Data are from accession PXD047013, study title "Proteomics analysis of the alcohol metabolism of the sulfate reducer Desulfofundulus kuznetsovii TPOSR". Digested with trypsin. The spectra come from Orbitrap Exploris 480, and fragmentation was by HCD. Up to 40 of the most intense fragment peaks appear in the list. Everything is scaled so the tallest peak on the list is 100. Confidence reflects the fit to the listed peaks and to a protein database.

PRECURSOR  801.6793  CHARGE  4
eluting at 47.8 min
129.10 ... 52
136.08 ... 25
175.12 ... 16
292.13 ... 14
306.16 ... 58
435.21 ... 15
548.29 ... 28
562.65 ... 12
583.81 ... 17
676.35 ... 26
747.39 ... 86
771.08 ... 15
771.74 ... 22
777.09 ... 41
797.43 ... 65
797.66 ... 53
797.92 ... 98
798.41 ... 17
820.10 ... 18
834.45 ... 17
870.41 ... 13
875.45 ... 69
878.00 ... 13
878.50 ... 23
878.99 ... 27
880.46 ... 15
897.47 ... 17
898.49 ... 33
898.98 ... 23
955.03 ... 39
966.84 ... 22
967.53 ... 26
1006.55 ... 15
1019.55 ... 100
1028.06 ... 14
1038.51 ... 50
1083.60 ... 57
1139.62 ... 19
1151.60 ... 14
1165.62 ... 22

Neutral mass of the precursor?
Applying (m/z − 1.00728) × 4 yields 3202.688 Da.

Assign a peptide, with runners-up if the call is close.
MNLRPEEISSIIRQQIEKYQAQIEMR
Estimated probability: 0.99

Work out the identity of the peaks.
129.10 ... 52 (?)
136.08 ... 25 (immonium Y)
175.12 ... 16 (y1)
292.13 ... 14 (internal YQ)
306.16 ... 58 (y2)
435.21 ... 15 (y3)
548.29 ... 28 (y4)
562.65 ... 12 (?)
583.81 ... 17 (y9++)
676.35 ... 26 (y5)
747.39 ... 86 (y6)
771.08 ... 15 (?)
771.74 ... 22 (?)
777.09 ... 41 (b19+++)
797.43 ... 65 (parent-NH3++++)
797.66 ... 53 (?)
797.92 ... 98 (?)
798.41 ... 17 (?)
820.10 ... 18 (?)
834.45 ... 17 (b14++)
870.41 ... 13 (b7)
875.45 ... 69 (y7)
878.00 ... 13 (?)
878.50 ... 23 (?)
878.99 ... 27 (?)
880.46 ... 15 (?)
897.47 ... 17 (?)
898.49 ... 33 (b15++)
898.98 ... 23 (?)
955.03 ... 39 (b16++)
966.84 ... 22 (b24+++)
967.53 ... 26 (y15++)
1006.55 ... 15 (?)
1019.55 ... 100 (b17++)
1028.06 ... 14 (?)
1038.51 ... 50 (y8)
1083.60 ... 57 (b18++)
1139.62 ... 19 (?)
1151.60 ... 14 (?)
1165.62 ... 22 (?)

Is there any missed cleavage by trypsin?
After R13 and K18; 2 in total.